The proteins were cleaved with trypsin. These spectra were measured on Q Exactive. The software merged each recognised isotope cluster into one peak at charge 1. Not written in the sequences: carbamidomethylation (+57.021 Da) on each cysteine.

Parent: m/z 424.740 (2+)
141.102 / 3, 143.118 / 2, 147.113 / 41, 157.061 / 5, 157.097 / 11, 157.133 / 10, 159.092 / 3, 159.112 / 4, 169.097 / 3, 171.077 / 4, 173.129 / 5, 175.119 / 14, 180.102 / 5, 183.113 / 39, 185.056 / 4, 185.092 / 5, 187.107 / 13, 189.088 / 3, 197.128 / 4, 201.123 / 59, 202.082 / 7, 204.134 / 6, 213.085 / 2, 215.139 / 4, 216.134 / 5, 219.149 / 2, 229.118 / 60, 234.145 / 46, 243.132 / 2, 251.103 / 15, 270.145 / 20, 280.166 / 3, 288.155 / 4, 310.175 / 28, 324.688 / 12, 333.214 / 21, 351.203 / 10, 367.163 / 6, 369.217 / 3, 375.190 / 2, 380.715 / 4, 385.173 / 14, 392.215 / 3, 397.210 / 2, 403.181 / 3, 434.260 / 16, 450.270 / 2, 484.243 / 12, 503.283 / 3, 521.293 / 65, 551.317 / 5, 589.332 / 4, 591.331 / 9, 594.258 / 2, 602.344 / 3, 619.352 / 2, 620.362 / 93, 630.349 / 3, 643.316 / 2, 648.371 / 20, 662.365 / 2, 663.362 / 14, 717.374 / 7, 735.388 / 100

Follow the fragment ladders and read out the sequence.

With m/z 424.740 and charge 2+, the precursor has a neutral mass of 847.465 Da.

y series, C-terminal end first, starting from the mass of water plus a proton (19.018):
y1 147.113: +128.095 = K
y2 234.145: +87.032 = S
y3 333.214: +99.069 = V
y4 434.260: +101.046 = T
y5 521.293: +87.033 = S
y6 620.362: +99.069 = V
y7 735.388: +115.026 = D
From: last y ion; to: whole peptide (MH+); difference: 113.08 = L/I

Matched to LDVSTVSK, 847.465 Da calc. The mass differences alone cannot distinguish L from I.

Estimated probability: 99%
What each peak is: 147.113 is y1 | 234.145 is y2 | 333.214 is y3 | 434.260 is y4 | 521.293 is y5 | 620.362 is y6 | 735.388 is y7 | 229.118 is b2 | 216.134 is y2-18 | 503.283 is y5-18 | 717.374 is y7-18 | 310.175 is b3-18 | 397.210 is b4-18 | 201.123 is a2 | 159.112 is internal VS-28 | 169.097 is internal VS-18 | 171.077 is internal ST-18 | 187.107 is internal VS | 189.088 is internal ST | 270.145 is internal VST-18 | 288.155 is internal VST | 375.190 is internal STVS | 403.181 is internal DVST